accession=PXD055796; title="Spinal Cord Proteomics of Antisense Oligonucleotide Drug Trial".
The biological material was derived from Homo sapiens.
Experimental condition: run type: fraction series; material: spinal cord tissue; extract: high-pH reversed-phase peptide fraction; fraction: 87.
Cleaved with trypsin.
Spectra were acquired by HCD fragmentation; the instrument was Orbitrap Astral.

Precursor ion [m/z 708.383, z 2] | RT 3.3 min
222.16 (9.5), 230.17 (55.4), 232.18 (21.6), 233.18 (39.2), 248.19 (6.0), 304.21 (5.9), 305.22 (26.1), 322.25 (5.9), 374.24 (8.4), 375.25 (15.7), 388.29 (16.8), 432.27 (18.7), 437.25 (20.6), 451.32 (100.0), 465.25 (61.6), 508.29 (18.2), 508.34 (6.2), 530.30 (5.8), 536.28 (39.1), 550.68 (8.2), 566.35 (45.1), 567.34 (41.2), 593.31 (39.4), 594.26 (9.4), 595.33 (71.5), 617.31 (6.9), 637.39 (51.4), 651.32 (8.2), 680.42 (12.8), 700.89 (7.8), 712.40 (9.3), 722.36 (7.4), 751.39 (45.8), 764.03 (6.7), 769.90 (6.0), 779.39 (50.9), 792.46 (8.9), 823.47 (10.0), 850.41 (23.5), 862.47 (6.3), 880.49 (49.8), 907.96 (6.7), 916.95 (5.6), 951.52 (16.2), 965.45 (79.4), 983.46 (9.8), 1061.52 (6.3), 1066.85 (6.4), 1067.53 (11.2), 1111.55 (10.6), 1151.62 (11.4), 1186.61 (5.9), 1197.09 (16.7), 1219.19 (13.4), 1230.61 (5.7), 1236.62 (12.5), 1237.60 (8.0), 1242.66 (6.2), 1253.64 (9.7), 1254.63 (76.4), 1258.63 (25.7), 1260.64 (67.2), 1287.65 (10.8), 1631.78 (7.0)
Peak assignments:
mz,ion
305.22,intact tag
437.25,a1
451.32,y1
465.25,b1
508.29,a2
536.28,b2
566.35,y2
593.31,b3
637.39,y3
751.39,a4
779.39,b4
823.47,y4
850.41,b5
862.47,y5-H2O
880.49,y5
951.52,y6
965.45,b6
Peptide matches:
  (+304.21)-C(+57.02)AGWADK(+304.21) [firm, 99%]
Modifications: a TMTpro tag on the N-terminus, carbamidomethylation on C1 and a TMTpro tag on K7 | Molecular formula: C50[13C]14H100N12[15N]4O17S | Matched intensity: 48% | Source protein: Aldehyde dehydrogenase 1A1 (ALDH1A1, P00352) | Measured neutral mass: 1414.751 Da | Stretches of unproven order: none